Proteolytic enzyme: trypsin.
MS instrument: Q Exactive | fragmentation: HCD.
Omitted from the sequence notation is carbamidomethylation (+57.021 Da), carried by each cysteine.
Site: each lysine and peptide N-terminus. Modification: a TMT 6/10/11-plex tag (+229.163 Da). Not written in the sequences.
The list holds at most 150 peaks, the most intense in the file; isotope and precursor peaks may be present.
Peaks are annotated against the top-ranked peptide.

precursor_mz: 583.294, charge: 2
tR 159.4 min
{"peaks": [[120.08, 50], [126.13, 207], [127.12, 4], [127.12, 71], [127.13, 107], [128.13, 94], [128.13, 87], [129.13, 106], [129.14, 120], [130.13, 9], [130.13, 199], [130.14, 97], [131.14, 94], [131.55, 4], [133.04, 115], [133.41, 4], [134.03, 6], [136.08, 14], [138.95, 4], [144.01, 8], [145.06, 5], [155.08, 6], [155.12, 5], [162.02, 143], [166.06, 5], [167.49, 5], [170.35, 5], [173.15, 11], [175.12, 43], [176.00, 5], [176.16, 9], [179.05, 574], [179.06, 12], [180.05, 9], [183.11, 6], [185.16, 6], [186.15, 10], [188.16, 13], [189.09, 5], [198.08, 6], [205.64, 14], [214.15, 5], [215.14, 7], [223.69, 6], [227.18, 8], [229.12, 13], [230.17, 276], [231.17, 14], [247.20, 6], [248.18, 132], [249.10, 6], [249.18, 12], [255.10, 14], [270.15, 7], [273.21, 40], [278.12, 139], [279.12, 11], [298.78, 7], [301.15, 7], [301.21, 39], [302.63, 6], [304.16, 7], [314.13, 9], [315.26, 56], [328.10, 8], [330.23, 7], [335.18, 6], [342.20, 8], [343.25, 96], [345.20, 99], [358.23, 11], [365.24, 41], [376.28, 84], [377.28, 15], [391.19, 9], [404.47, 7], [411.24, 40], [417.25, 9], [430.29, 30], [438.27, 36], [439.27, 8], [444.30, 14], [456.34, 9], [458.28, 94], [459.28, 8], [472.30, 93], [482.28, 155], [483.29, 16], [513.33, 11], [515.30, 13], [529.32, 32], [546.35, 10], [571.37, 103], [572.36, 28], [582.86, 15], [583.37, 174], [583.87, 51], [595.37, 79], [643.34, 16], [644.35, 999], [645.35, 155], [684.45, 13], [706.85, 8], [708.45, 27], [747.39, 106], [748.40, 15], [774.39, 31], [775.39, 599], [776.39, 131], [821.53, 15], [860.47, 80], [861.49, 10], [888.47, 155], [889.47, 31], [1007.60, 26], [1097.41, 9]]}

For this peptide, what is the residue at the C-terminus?
Cysteine, C.

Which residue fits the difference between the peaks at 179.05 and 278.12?
Peak-to-peak difference 99.07; matches valine (V), residue mass 99.07.

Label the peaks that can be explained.
179.05 y1, 278.12 y2, 343.25 b1, 472.30 b2, 529.32 b3, 644.35 b4, 775.39 b5, 888.47 b6, 315.26 a1, 444.30 a2, 747.39 a5, 860.47 a6, 133.04 C(cam) immonium, 230.17 whole tag, 126.13 reporter, 127.12 reporter, 127.12 reporter, 127.13 reporter, 128.13 reporter, 128.13 reporter, 129.13 reporter, 129.14 reporter, 130.13 reporter, 130.13 reporter, 130.14 reporter, 131.14 reporter, 180.05 y1 isotope, 231.17 whole tag isotope, 279.12 y2 isotope, 645.35 b4 isotope, 748.40 a5 isotope, 776.39 b5 isotope, 889.47 b6 isotope

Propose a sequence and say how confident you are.
IEGDMIVC (0.99)

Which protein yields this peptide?
Large ribosomal subunit protein uL18 (RPL5, P46777), residues 69 to 76.

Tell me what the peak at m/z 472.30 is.
Ion b2 is the peak at m/z 472.30: the first 2 residues (IE), charge 1+.

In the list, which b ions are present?
b1, b2, b3, b4, b5 and b6.